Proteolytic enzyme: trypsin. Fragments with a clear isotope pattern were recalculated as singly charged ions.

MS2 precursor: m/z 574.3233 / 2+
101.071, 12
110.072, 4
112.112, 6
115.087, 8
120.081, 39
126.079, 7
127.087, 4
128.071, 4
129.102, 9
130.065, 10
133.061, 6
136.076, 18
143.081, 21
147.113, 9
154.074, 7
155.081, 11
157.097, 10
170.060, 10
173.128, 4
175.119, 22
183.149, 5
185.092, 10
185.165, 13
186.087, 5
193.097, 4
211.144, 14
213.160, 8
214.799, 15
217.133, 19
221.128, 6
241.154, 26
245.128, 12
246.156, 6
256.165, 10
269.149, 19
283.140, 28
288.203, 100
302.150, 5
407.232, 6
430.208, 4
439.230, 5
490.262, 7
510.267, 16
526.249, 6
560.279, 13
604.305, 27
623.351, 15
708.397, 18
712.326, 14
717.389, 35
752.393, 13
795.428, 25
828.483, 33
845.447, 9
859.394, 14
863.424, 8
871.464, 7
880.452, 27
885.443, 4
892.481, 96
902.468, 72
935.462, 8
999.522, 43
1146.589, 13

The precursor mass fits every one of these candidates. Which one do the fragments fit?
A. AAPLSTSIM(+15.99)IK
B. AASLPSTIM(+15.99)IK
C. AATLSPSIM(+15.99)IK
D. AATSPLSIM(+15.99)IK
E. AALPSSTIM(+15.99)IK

Option E.

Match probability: 99%
Peak assignments: 115.087 a2+, 129.102 y1-H2O+, 143.081 b2+, 147.113 y1+, 256.165 b3+, 407.232 y3+, 708.397 y6+, 795.428 y7+, 828.483 y8-CH4SO+, 892.481 y8+